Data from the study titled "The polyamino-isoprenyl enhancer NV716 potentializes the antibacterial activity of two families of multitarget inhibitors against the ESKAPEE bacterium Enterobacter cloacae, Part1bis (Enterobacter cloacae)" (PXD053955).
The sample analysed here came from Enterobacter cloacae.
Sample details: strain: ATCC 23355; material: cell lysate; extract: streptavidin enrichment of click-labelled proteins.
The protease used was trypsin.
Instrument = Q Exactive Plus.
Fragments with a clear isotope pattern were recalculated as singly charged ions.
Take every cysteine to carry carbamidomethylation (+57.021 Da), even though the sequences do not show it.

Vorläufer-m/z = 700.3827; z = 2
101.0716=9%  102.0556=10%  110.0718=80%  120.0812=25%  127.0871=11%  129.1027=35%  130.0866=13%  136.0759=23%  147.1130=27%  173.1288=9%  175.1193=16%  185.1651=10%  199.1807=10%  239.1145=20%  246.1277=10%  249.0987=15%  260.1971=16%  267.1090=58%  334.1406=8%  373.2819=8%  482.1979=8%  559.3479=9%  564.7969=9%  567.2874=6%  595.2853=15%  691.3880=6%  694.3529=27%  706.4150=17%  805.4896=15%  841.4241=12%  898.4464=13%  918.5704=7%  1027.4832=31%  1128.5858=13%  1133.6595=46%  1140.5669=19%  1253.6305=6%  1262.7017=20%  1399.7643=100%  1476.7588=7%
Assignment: HESQIVFGELLK
Certainty: confident
Alternative assignments: none
Chemical formula: C64H102N16O19
Calculated monoisotopic mass: 1398.7507 Da
Backbone bonds with an ion: 10 of 11
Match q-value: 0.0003
Observed mass: 1398.751 Da
Order not fixed by the main ion series: S3-Q4
Peaks accounted for: y1 = 147.1130, y2 = 260.1971, y3 = 373.2819, y5 = 559.3479, y6 = 706.4150, y7 = 805.4896, y8 = 918.5704, y10 = 1133.6595, y11 = 1262.7017, b2 = 267.1090, b4 = 482.1979, b5 = 595.2853, b6 = 694.3529, b7 = 841.4241, b8 = 898.4464, b9 = 1027.4832, b10 = 1140.5669, y1-18 = 129.1027, y1-17 = 130.0866, b2-18 = 249.0987, a2 = 239.1145, a5 = 567.2874, parent = 1399.7643, internal-FGE = 334.1406, immonium Q = 101.0716, immonium E = 102.0556, immonium H = 110.0718, immonium F = 120.0812